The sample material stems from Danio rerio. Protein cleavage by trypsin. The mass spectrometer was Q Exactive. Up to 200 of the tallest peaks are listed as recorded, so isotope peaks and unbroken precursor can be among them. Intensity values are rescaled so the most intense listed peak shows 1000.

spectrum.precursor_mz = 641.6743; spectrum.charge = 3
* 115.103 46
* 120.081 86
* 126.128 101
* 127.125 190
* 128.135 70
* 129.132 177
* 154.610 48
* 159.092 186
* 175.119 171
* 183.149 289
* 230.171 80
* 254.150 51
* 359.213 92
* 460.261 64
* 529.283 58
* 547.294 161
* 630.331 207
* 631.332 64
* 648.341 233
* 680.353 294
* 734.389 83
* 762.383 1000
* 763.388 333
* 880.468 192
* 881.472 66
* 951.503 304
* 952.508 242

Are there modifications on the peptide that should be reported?
Yes, the following: a TMT 6/10/11-plex tag on the N-terminus.

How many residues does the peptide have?
15 residues in total.

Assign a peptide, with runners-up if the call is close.
(tmt)-ETSTNPIASIFAWTR (near certain, 99%)

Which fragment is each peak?
175.12: y1, 680.35: y5, 880.47: y7, 951.50: y8, 359.21: b1, 460.26: b2, 547.29: b3, 648.34: b4, 762.38: b5, 529.28: b3-H2O, 630.33: b4-H2O, 734.39: a5, 120.08: Imm-F, 159.09: Imm-W, 230.17: intact tag, 126.13: reporter ion, 127.13: reporter ion, 128.14: reporter ion, 129.13: reporter ion, 631.33: b4-H2O M+1, 763.39: b5 M+1, 881.47: y7 M+1, 952.51: y8 M+1

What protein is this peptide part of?
Isocitrate dehydrogenase [NADP] (idh1, Q802Y2), residues 338 to 352.